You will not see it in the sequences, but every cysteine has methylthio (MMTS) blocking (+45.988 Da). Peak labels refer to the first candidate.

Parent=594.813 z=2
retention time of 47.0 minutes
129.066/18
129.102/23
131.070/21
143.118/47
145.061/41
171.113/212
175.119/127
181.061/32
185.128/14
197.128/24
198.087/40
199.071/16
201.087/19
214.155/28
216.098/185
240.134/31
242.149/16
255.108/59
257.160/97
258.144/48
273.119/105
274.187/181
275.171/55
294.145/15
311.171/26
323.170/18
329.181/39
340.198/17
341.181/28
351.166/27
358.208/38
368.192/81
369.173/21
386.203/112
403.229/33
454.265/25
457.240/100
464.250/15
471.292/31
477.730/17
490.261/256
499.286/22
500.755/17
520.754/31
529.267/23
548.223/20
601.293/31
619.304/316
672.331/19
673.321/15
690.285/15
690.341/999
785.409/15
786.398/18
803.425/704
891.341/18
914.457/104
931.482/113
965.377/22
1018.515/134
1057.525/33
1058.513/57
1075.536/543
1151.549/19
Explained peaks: 175.119 (y1+), 274.187 (y2+), 403.229 (y3+), 490.261 (y4+), 619.304 (y5+), 690.341 (y6+), 803.425 (y7+), 931.482 (y8+), 1018.515 (y9+), 1075.536 (y10+), 171.113 (b2+), 258.144 (b3+), 386.203 (b4+), 499.286 (b5+), 786.398 (b8+), 257.160 (y2-NH3+), 601.293 (y5-H2O+), 672.331 (y6-H2O+), 785.409 (y7-H2O+), 914.457 (y8-NH3+), 457.240 (y8-H2O++), 500.755 (y9-H2O++), 1057.525 (y10-H2O+), 1058.513 (y10-NH3+), 529.267 (y10-H2O++), 240.134 (b3-H2O+), 368.192 (b4-H2O+), 369.173 (b4-NH3+), 143.118 (a2+), 358.208 (a4+), 471.292 (a5+), 145.061 (int(GS)), 185.128 (int(LA)), 198.087 (int(SQ-H2O)), 201.087 (int(AE)), 214.155 (int(QL-CO)), 216.098 (int(SQ)), 242.149 (int(QL)), 255.108 (int(GSQ-H2O)), 273.119 (int(GSQ)), 311.171 (int(SQL-H2O)), 329.181 (int(SQL))
Peptide: IGSQLAESEVR
Chance of being right: 99%
Elemental formula: C49H85N15O19; Matched intensity: 91%; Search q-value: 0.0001; Protein match: non-specific serine/threonine protein kinase (AXG93_3052s1160, A0A176WKW2); Species: Marchantia polymorpha; Measured neutral mass: 1187.611 Da; Order not fixed by the main ion series: none

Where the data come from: Sampled organism(s): Marchantia polymorpha. Peptides were generated by digestion with trypsin. Instrument: Orbitrap Exploris 480, HCD.